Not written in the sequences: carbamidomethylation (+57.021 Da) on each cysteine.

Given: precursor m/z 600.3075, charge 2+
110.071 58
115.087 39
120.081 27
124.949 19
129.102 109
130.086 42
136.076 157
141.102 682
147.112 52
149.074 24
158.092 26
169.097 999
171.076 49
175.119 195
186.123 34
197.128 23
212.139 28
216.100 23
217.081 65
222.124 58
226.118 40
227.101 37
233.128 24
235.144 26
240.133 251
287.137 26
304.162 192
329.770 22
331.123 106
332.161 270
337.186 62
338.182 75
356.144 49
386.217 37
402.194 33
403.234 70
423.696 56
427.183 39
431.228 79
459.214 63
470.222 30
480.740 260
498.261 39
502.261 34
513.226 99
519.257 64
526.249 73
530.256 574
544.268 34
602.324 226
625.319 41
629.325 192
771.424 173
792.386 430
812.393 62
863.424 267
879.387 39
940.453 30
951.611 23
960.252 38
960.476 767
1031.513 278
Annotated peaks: 175.119 y1 +R; 304.162 y2 +E; 530.256 y4 +PE; 629.325 y5 +V; 792.386 y6 +Y; 863.424 y7 +A; 960.476 y8 +P; 480.740 y8^2; 1031.513 y9 +A; 169.097 b2 +AP; 240.133 b3 +A; 337.186 b4 +P; 158.092 y1-17; 287.137 y2-17; 513.226 y4-17; 222.124 b3-18; 141.102 a2; 212.139 a3; 197.128 internal VP; 227.101 internal PE; 332.161 internal PAY; 356.144 internal PEE; 431.228 internal PAYV; 136.076 Imm-Y
Top hit: APAPAYVPEER (confident, 99%)
Modified residues: none; Elemental formula: C54H82N14O17; Calculated monoisotopic mass: 1198.5982 Da; Backbone bonds with an ion: 8 of 10; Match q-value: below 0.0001; Residues the ladder does not order: A1-P2, P8-E9

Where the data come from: Digested with trypsin. For these measurements the instrument was Q Exactive and fragmentation was done by HCD.